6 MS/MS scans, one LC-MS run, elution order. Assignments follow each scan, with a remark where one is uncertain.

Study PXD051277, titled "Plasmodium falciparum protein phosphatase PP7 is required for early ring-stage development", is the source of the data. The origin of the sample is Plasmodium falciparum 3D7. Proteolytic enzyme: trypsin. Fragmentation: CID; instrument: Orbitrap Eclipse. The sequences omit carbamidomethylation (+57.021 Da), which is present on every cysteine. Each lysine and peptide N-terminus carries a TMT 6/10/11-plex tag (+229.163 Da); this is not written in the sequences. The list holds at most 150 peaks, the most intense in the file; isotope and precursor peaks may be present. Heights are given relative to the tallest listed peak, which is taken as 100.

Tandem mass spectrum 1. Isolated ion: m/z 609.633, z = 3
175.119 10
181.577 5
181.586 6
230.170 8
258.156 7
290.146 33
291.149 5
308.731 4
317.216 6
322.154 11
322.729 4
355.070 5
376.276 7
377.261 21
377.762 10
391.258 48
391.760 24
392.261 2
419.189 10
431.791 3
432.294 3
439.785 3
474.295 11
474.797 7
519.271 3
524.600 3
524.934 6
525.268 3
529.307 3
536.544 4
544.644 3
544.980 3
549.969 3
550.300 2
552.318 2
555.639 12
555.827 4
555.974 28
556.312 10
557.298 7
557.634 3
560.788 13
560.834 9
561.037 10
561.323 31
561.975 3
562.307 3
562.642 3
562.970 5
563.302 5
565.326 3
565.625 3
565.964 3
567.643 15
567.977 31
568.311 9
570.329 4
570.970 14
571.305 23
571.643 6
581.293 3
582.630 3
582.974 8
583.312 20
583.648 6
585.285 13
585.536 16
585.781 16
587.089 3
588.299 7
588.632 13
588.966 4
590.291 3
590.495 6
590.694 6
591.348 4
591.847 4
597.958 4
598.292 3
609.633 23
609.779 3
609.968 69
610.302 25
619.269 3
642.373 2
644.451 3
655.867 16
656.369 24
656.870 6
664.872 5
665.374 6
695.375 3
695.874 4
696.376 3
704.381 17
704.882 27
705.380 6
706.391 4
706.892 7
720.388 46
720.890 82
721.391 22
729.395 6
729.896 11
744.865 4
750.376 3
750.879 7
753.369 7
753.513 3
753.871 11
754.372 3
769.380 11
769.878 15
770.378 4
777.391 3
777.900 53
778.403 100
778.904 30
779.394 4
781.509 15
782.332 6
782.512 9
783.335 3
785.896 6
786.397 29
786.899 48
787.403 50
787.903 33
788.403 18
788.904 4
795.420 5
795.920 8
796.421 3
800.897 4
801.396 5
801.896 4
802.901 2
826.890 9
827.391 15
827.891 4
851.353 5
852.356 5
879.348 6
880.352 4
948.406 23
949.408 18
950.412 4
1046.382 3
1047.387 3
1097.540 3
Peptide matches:
* GKHPS[+79.9663]YAEEDR (prob. 99%)
Mods: phosphorylation on S5
Calculated mass: 1825.8766 Da
From protein: peptidylprolyl isomerase (PF3D7_0812500, Q8IAW1)
Order not fixed by the main ion series: G1-K2, A7-E8
Annotation: b(10)-H3PO4^2+ isotope = 778.403, b(10)-H3PO4^2+ = 777.900, b(3)^2+ = 391.258, b(9)-H3PO4^2+ = 720.388, y(2) = 290.146, b(10)-H3PO4^2+ 2nd isotope = 778.904, b(8)-H3PO4^2+ isotope = 656.369, b(3)^2+ isotope = 391.760, prec^3+ = 609.633, y(8)-H3PO4 = 948.406, y(8)-H3PO4 isotope = 949.408, b(8)-H3PO4^2+ = 655.867, b(9)^2+ isotope = 769.878, b(10)^2+ isotope = 827.391, b(3) = 781.509, b(9)^2+ = 769.380, b(5)-H3PO4^2+ = 474.295, y(3) = 419.189, y(1) = 175.119, b(10)^2+ = 826.890, b(3) isotope = 782.512, intact tag = 230.170, b(5)-H3PO4^2+ isotope = 474.797, b(8)-H3PO4^2+ 2nd isotope = 656.870, y(6) = 782.332, y(7)-H3PO4 = 851.353, y(2) isotope = 291.149, y(7)-H3PO4 isotope = 852.356, b(6)-H3PO4^2+ = 555.827, b(2)^2+ = 322.729, b(7)-H3PO4^2+ isotope = 591.847, y(8)-H3PO4 2nd isotope = 950.412, b(9)^2+ 2nd isotope = 770.378, b(10)^2+ 2nd isotope = 827.891, b(7)-H3PO4^2+ = 591.348, b(4)^2+ = 439.785, b(2) = 644.451, a(3) = 753.513, y(8) = 1046.382, y(6) isotope = 783.335, y(8) isotope = 1047.387, y(5) = 619.269, b(3)^2+ 2nd isotope = 392.261

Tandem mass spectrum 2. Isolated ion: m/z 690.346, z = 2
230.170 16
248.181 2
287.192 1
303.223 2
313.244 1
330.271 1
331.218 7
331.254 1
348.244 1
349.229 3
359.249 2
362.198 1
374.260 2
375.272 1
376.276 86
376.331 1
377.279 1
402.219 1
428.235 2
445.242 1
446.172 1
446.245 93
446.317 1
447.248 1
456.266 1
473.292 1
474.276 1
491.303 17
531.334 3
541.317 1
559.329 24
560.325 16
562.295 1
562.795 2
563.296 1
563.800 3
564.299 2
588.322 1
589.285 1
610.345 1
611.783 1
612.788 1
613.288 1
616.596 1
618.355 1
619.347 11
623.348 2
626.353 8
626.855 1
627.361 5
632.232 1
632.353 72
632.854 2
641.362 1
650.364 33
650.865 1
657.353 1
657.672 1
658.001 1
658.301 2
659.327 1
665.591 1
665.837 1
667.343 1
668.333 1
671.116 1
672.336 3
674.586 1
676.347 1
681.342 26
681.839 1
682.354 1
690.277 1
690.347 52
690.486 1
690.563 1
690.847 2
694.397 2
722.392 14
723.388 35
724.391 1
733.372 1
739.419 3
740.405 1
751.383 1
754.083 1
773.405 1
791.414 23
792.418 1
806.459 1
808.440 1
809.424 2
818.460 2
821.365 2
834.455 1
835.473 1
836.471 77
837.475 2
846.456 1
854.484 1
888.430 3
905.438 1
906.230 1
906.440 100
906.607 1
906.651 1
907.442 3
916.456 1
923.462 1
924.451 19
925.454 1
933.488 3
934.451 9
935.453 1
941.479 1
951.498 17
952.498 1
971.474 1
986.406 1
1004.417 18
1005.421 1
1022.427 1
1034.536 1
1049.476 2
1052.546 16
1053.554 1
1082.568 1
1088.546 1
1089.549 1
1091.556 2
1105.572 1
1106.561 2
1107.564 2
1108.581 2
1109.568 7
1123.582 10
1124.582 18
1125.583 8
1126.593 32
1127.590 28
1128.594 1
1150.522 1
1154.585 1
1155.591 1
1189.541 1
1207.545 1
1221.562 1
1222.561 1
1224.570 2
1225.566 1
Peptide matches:
* TDIYS[+79.9663]DK (prob. 99%)
Mods: phosphorylation on S5
Calculated mass: 1378.6787 Da
From protein: Uncharacterized protein (PF3D7_1338700, A0A5K1K8M0)
Order not fixed by the main ion series: none
Annotation: b(6)-H3PO4 = 906.440, b(2) = 446.245, y(1) = 376.276, y(5)-H3PO4 = 836.471, prec^2+ = 690.347, y(4)-H3PO4 = 723.388, prec-H2O^2+ = 681.342, b(3) = 559.329, b(5)-H3PO4 = 791.414, b(6) = 1004.417, y(6)-H3PO4 = 951.498, y(2) = 491.303, intact tag = 230.170, y(3)-H3PO4 = 560.325, b(4) = 722.392, y(5) = 934.451, b(1) = 331.218, b(6)-H3PO4 isotope = 907.442, a(3) = 531.334, y(5)-H3PO4 isotope = 837.475, y(3) = 658.301, a(1) = 303.223, y(4) = 821.365, b(2)-H2O = 428.235, y(1)-NH3 = 359.249, a(4) = 694.397, y(6) = 1049.476, prec^2+ isotope = 690.847, y(2)-H2O = 473.292, b(2) isotope = 447.248, y(4)-H3PO4 isotope = 724.391, b(6)-H2O = 986.406, y(1) isotope = 377.279, y(2)-NH3 = 474.276, prec-H2O^2+ isotope = 681.839, prec-H3PO4^2+ = 641.362, b(6) isotope = 1005.421, y(6)-H3PO4 isotope = 952.498, b(5)-H3PO4 isotope = 792.418, y(5) isotope = 935.453, y(4)-H3PO4^2+ = 362.198, b(3)-H2O = 541.317

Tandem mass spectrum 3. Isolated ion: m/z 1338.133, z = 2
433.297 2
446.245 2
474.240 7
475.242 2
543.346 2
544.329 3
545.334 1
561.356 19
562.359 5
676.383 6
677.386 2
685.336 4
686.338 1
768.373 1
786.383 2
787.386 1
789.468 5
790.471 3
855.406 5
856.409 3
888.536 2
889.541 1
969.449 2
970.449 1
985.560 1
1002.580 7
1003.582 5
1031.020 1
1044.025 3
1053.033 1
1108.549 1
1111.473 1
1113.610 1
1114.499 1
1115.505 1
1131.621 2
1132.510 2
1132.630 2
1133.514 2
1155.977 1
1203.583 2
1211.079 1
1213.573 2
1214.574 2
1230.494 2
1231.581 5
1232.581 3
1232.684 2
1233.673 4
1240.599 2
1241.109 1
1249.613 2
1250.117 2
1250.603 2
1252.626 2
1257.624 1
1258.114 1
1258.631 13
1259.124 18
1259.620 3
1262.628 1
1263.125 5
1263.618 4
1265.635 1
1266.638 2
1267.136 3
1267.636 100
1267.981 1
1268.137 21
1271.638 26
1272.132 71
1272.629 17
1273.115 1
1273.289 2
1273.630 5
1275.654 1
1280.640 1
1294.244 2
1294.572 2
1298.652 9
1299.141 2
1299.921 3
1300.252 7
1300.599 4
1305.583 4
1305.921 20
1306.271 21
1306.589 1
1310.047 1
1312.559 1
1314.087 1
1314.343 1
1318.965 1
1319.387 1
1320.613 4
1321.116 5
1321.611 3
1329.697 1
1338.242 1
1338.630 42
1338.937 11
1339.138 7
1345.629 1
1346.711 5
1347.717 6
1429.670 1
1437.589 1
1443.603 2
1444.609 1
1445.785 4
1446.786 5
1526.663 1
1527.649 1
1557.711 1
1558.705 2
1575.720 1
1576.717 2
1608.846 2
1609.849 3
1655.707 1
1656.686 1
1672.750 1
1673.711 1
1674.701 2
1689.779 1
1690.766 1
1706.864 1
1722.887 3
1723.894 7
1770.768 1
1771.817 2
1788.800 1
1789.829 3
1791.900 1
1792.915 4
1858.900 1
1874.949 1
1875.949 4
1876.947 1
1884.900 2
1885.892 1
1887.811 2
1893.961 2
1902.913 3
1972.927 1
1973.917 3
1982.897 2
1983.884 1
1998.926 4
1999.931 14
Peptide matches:
* DEPNTS[+79.9663]NYVNTENVIDQGK (prob. 98%)
Mods: phosphorylation on S6
Calculated mass: 2674.2529 Da
From protein: Uncharacterized protein (PF3D7_0822900, Q8IB63)
Order not fixed by the main ion series: D1-E2, P3-N4, G18-K19
Annotation: y(3) = 561.356, y(7) = 1002.580, b(2) = 474.240, y(13) isotope = 1723.894, y(4) = 676.383, y(10) isotope = 1347.717, b(9)-H3PO4 = 1231.581, y(3) isotope = 562.359, y(7) isotope = 1003.582, y(5) = 789.468, y(10) = 1346.711, b(6)-H3PO4 = 855.406, y(11) isotope = 1446.786, b(4) = 685.336, y(11) = 1445.785, b(9)-H3PO4 isotope = 1232.581, y(3)-NH3 = 544.329, y(13) = 1722.887, y(12) isotope = 1609.849, y(15)-NH3 = 1973.917, y(5) isotope = 790.471, b(6)-H3PO4 isotope = 856.409, y(8) = 1131.621, b(12)-H3PO4 isotope = 1576.717, y(4) isotope = 677.386, y(2) = 433.297, y(12) = 1608.846, y(6) = 888.536, b(5) = 786.383, y(3)-H2O = 543.346, b(2) isotope = 475.242, y(8) isotope = 1132.630, b(8)-H3PO4 = 1132.510, b(7)-H3PO4 = 969.449, b(10) = 1443.603, b(8) = 1230.494, b(8)-H3PO4 isotope = 1133.514, a(2) = 446.245, y(14)-H3PO4 = 1791.900, b(12)-H3PO4 = 1575.720, b(7)-H3PO4 isotope = 970.449, y(6) isotope = 889.541, b(4) isotope = 686.338, y(3)-NH3 isotope = 545.334, b(5) isotope = 787.386, b(5)-H2O = 768.373, b(10) isotope = 1444.609, b(10)-H3PO4 = 1345.629, y(10)-NH3 = 1329.697, y(8)-H2O = 1113.610, y(7)-NH3 = 985.560, y(15)-H2O = 1972.927

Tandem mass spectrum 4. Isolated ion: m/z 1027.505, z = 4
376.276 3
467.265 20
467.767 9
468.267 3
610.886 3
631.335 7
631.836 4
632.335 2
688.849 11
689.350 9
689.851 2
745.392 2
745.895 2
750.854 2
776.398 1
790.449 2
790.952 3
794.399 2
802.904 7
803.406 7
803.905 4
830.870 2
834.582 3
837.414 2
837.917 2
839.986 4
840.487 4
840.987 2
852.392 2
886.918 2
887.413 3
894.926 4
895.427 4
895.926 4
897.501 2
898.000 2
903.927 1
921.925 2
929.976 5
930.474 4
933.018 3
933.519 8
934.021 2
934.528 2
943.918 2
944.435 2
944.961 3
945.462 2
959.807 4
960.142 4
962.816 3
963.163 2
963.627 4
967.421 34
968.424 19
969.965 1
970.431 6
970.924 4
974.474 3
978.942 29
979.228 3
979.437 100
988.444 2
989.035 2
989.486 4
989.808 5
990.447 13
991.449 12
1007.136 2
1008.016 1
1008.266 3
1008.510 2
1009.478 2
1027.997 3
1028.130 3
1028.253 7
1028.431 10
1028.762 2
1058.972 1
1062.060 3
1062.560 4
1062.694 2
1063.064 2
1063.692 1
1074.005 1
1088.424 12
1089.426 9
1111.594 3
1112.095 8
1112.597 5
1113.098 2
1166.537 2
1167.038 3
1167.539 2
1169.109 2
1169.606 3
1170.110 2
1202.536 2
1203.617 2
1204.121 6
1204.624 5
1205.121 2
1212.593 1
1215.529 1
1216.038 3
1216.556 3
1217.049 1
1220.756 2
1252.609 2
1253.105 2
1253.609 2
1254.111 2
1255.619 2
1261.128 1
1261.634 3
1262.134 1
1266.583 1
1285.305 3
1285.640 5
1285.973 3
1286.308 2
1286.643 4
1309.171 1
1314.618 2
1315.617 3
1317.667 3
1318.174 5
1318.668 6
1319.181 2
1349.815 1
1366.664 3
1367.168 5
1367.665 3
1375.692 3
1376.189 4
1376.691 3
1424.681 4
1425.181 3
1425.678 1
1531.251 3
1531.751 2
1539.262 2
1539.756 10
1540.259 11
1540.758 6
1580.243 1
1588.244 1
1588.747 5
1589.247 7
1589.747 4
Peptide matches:
* ACKNNVDDLDS[+79.9663]DVEEADVTEESAVETKK (prob. 90%)
Mods: phosphorylation on S11
Calculated mass: 4106.0062 Da
From protein: Early transcribed membrane protein 5 (PF3D7_0532100, A0A5K1K7X4)
Order not fixed by the main ion series: A1-N4, N5-D8, L9-D10, T19-E20, S22-A23, T26-K27
Annotation: y(16)^2+ isotope = 1112.095, y(24)^2+ 2nd isotope = 1589.247, y(20)-H3PO4^2+ 2nd isotope = 1318.668, y(16)^2+ 2nd isotope = 1112.597, y(20)-H3PO4^2+ isotope = 1318.174, y(20)^2+ isotope = 1367.168, y(24)^2+ isotope = 1588.747, y(11)^2+ isotope = 840.487, y(24)^2+ 3rd isotope = 1589.747, y(11)^2+ = 839.986, y(4) = 963.627, y(15)^2+ isotope = 1062.560, y(17)^2+ isotope = 1169.606, y(16)^2+ = 1111.594, y(19)-H3PO4^2+ isotope = 1261.634, y(20)^2+ 2nd isotope = 1367.665, y(20)-H3PO4^2+ = 1317.667, y(10)^2+ isotope = 790.952, y(1) = 376.276, y(13)^2+ = 933.018, y(3) = 834.582, y(20)^2+ = 1366.664, y(15)^2+ = 1062.060, y(7)^2+ = 610.886, y(18)^2+ isotope = 1253.105, y(18)^2+ 2nd isotope = 1253.609, y(17)^2+ = 1169.109, y(18)^2+ = 1252.609, y(16)^2+ 3rd isotope = 1113.098, y(17)^2+ 2nd isotope = 1170.110, y(14)-NH3^2+ = 989.035, y(11)^2+ 2nd isotope = 840.987, y(15)^2+ 2nd isotope = 1063.064, y(18)-H3PO4^2+ = 1203.617, y(5) = 1062.694, y(10)^2+ = 790.449, y(18)^2+ 3rd isotope = 1254.111, y(20)-H3PO4^2+ 3rd isotope = 1319.181, y(12)^2+ isotope = 898.000, y(24)-H3PO4^2+ = 1539.262, y(12)^2+ = 897.501, y(7) = 1220.756, y(5) isotope = 1063.692, y(8) = 1349.815, y(19)-H3PO4^2+ = 1261.128, y(24)^2+ = 1588.244, y(19)-H3PO4^2+ 2nd isotope = 1262.134

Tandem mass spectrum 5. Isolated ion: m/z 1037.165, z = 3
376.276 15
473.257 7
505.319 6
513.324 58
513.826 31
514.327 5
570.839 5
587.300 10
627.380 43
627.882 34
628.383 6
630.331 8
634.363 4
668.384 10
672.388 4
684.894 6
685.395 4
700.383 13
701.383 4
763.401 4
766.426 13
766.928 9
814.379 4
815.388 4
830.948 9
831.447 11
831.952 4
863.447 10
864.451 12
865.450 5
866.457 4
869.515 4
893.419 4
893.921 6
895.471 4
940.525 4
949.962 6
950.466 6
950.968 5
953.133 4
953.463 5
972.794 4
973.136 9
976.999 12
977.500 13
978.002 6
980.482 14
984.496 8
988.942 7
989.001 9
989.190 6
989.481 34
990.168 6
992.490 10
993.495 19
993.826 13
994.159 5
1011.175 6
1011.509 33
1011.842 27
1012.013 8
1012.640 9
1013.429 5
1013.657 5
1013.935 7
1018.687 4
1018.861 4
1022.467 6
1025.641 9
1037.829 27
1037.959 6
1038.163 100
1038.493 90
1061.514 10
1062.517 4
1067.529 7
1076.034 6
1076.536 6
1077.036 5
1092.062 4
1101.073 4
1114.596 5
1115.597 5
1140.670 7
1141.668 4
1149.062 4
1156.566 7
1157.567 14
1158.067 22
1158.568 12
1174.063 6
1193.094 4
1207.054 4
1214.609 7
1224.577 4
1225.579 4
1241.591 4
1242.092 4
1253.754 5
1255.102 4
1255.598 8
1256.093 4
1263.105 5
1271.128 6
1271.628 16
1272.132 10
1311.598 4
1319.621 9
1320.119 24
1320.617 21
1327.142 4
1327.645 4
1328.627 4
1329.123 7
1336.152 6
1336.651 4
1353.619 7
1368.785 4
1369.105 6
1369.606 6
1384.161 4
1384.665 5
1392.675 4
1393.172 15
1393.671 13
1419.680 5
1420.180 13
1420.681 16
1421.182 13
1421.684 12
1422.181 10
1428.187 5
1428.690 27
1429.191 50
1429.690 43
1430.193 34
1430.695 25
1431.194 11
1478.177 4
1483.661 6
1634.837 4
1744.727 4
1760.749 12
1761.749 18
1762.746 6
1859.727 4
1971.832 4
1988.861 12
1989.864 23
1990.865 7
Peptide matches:
* GEVDS[+79.9663]DINTHVYNEIIHTEEEK (prob. 50%)
* GEVDSDINT[+79.9663]HVYNEIIHTEEEK (prob. 35%)
The doubt is over which residue is modified.
From protein: Uncharacterized protein (PF3D7_1450500, Q8IKX1)
Annotation, taking the likeliest candidate: y(1) = 376.276, y(14)-H2O^2+ isotope = 977.500, y(14)-H2O^2+ = 976.999, y(5) = 864.451, b(4) = 630.331, y(2) = 505.319, y(14)-H2O^2+ 2nd isotope = 978.002, y(7) isotope = 1115.597, y(7) = 1114.596, y(5) isotope = 865.450, y(5) 2nd isotope = 866.457, y(4) = 763.401, b(6)-H3PO4 = 814.379, b(6)-H3PO4 isotope = 815.388, y(3) = 634.363

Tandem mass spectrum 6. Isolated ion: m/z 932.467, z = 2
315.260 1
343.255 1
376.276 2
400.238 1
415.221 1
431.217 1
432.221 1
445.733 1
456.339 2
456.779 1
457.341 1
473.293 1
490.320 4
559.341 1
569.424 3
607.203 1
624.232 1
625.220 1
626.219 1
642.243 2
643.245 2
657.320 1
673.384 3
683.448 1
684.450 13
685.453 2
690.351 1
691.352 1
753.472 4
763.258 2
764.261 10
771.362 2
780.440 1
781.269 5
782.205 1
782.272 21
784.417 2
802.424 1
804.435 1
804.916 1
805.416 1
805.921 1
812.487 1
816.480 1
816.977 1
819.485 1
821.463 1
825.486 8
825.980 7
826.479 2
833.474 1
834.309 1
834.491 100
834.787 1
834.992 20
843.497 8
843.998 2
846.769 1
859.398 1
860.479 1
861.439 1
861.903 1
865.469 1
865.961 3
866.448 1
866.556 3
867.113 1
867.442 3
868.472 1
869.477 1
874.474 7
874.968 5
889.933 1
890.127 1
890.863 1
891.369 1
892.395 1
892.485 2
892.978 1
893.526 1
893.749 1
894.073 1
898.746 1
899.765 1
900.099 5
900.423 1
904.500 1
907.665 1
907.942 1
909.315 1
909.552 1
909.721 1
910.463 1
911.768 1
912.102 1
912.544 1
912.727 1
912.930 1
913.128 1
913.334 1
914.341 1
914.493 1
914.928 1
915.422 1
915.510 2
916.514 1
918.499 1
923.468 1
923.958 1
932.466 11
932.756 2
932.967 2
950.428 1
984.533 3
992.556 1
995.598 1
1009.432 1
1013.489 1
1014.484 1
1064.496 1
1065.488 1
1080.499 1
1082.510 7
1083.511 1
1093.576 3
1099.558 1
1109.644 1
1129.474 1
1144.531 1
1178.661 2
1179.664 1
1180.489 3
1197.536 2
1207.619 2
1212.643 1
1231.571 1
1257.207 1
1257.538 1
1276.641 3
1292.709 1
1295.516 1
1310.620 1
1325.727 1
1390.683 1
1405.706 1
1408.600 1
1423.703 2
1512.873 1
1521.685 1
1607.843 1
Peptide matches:
* LLIDS[+79.9663]LENS[+79.9663]NK (prob. 99%)
Mods: phosphorylation on S5 and phosphorylation on S9
Calculated mass: 1862.9198 Da
From protein: Uncharacterized protein (PF3D7_1413700, Q8ILV8)
Order not fixed by the main ion series: L6-E7
Annotation: b(4) = 684.450, prec^2+ = 932.466, y(7)-H3PO4 = 1082.510, y(2) = 490.320, b(5)-H3PO4 = 753.472, y(7) = 1180.489, b(7) = 1093.576, b(3) = 569.424, b(6)-H3PO4 = 866.556, y(4)-H3PO4 = 673.384, b(9)-H3PO4 = 1276.641, b(2) = 456.339, y(8)-H3PO4 = 1197.536, prec^2+ isotope = 932.967, y(1) = 376.276, y(4) = 771.362, y(10)-H3PO4 = 1423.703, b(4) isotope = 685.453, b(8) = 1207.619, y(6)-H3PO4 = 915.510, y(3)-H3PO4 = 559.341, y(5)-H3PO4 = 802.424, b(1) = 343.255, y(6) = 1013.489, b(10)-H3PO4 = 1390.683, b(7)-H3PO4 = 995.598, y(9)-H3PO4 = 1310.620, y(10) = 1521.685, y(7)-H3PO4 isotope = 1083.511, y(3) = 657.320, b(8)-H3PO4 = 1109.644, y(9) = 1408.600, y(8) = 1295.516, prec-H2O^2+ = 923.468, y(2)-NH3 = 473.293, prec-NH3^2+ = 923.958, y(6) isotope = 1014.484, y(6)-H3PO4 isotope = 916.514, b(2) isotope = 457.341, a(1) = 315.260